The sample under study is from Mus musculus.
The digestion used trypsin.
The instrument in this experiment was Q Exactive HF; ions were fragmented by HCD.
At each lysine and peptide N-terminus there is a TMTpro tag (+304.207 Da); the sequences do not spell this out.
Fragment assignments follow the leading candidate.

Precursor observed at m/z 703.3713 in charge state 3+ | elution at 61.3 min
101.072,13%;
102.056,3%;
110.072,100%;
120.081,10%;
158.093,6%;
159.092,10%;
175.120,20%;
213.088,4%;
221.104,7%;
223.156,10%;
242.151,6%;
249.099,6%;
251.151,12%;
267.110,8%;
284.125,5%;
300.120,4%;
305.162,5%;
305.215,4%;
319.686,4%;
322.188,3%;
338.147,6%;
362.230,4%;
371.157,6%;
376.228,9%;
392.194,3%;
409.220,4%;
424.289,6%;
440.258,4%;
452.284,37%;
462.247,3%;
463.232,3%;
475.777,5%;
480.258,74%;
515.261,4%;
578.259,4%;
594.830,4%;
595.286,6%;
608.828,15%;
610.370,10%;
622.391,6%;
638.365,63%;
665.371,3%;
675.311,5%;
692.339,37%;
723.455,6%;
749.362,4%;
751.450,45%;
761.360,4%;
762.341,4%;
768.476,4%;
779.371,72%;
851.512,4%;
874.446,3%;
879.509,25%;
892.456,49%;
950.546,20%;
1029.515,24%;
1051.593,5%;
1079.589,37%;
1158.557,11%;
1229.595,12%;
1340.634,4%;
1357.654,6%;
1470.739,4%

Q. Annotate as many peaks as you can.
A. 101.072 -> immonium Q; 102.056 -> immonium E; 110.072 -> immonium H; 120.081 -> immonium F; 158.093 -> y1-NH3+; 159.092 -> immonium W; 175.120 -> y1+; 213.088 -> int(PD); 223.156 -> int(HL-CO); 242.151 -> int(LQ); 249.099 -> int(EH-H2O); 251.151 -> int(HL); 267.110 -> int(EH); 284.125 -> int(PDA); 300.120 -> int(SPD); 305.162 -> y2-NH3+; 305.215 -> whole tag; 322.188 -> y2+; 338.147 -> int(AEH); 371.157 -> int(SPDA); 392.194 -> y3-NH3+; 409.220 -> y3+; 424.289 -> a1+; 452.284 -> b1+; 462.247 -> y4-H2O+; 463.232 -> y4-NH3+; 480.258 -> y4+; 515.261 -> y9++; 578.259 -> y5-NH3+; 595.286 -> y5+; 608.828 -> b7++; 610.370 -> a2+; 638.365 -> b2+; 665.371 -> b8++; 675.311 -> y6-NH3+; 692.339 -> y6+; 723.455 -> a3+; 751.450 -> b3+; 761.360 -> y7-H2O+; 762.341 -> y7-NH3+; 779.371 -> y7+; 851.512 -> a4+; 874.446 -> y8-H2O+; 879.509 -> b4+; 892.456 -> y8+; 950.546 -> b5+; 1029.515 -> y9+; 1051.593 -> a6+; 1079.589 -> b6+; 1158.557 -> y10+; 1229.595 -> y11+; 1340.634 -> y12-NH3+; 1357.654 -> y12+; 1470.739 -> y13+

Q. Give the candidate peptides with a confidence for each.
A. FWLQAEHLSPDASFR (prob. 99%)

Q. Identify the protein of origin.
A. Myomesin 2 (Myom2, Q14BI5), residues 1034 to 1048.

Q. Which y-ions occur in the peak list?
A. y1, y2, y3, y4, y5, y6, y7, y8, y9, y10, y11, y12 and y13.

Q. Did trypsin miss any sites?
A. Missed cleavages: none.

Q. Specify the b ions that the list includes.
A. b1, b2, b3, b4, b5, b6, b7 and b8.